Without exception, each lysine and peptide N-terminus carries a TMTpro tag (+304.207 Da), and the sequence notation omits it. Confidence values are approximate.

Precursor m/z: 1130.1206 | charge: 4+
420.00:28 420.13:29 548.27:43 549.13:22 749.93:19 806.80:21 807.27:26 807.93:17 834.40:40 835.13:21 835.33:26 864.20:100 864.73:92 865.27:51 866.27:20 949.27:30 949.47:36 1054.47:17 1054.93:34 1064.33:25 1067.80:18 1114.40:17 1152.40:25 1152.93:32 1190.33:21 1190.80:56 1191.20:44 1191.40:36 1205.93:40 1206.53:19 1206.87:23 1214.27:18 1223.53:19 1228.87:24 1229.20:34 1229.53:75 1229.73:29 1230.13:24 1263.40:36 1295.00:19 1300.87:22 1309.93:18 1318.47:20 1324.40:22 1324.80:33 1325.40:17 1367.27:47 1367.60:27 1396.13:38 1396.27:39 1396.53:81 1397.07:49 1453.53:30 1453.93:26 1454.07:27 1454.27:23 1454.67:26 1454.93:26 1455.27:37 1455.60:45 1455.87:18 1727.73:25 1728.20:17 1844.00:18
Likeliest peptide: N(+0.98)GFIQSLKDDPSQSANVLGEAQKLNDSQAPK
P(correct): 0.35
Alternatives: NGFIQSLKDDPSQSANVLGEAQKLN(+0.98)DSQAPK (0.25); NGFIQSLKDDPSQSANVLGEAQ(+0.98)KLNDSQAPK (0.05)
Identified fragments for the leading candidate:
* 864.73 = b10++
* 1455.60 = b22++
* 548.27 = y2
* 834.40 = y5
* 1205.93 = b17++
* 1396.13 = y21++
* 949.47 = y6
* 1453.53 = y22++
* 420.13 = b1
* 1152.40 = b24+++ or y16-NH3++
* 1228.87 = b26+++
* 1190.33 = b25+++
* 806.80 = b9++
* 1728.20 = b24++

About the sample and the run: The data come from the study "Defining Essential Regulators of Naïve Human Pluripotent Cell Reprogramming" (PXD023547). organism=Homo sapiens. Experimental condition: material: pluripotent stem cell chromatin; extract: anti-PCGF3+5 chromatin immunoprecipitation (RIME). Enzyme: trypsin. Instrument used: Orbitrap Fusion Lumos. Fragmentation used: CID. Fragment masses are of low resolution, good to about 0.5 m/z.